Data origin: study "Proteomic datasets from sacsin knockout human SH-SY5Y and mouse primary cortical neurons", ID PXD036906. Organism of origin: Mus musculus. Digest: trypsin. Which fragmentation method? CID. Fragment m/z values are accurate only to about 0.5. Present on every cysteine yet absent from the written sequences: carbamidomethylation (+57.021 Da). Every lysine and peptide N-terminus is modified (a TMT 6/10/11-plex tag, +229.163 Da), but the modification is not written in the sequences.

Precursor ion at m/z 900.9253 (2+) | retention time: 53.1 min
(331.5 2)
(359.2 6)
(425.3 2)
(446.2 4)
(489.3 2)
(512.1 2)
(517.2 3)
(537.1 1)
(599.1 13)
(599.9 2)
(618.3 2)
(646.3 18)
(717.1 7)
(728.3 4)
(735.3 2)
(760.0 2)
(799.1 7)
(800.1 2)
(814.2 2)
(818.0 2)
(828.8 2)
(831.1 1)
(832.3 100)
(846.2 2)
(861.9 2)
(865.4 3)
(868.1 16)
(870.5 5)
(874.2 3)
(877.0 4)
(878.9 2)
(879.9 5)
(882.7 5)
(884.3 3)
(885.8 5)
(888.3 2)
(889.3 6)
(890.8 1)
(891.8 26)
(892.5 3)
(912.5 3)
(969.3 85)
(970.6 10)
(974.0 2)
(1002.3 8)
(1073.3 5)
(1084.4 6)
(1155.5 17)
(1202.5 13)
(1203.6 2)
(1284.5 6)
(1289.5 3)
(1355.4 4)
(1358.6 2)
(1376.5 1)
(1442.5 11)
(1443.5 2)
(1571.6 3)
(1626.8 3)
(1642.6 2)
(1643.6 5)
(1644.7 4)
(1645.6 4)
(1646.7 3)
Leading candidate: ESAEADGLAESSYSR (high)
PTMs: only the fixed ones
Formula: C71[13C]4H118N19[15N]O31
Calculated monoisotopic mass: 1799.8376 Da
Mass error: -0.9 ppm
Share of listed intensity explained: 76%
Protein's organism: Mus musculus
Precursor neutral mass: 1799.836 Da
Residues the ladder does not order: S12-S14
Peak identities:
512.1  y4
599.1  y5
728.3  y6
799.1  y7
912.5  y8
969.3  y9
1084.4  y10
1155.5  y11
1284.5  y12
1355.4  y13
1442.5  y14
359.2  b1
446.2  b2
517.2  b3
646.3  b4
717.1  b5
832.3  b6
889.3  b7
1002.3  b8
1073.3  b9
1202.5  b10
1289.5  b11
1626.8  b14
891.8  precursor-H2O++
800.1  y7 13C
1203.6  b10 13C
1443.5  y14 13C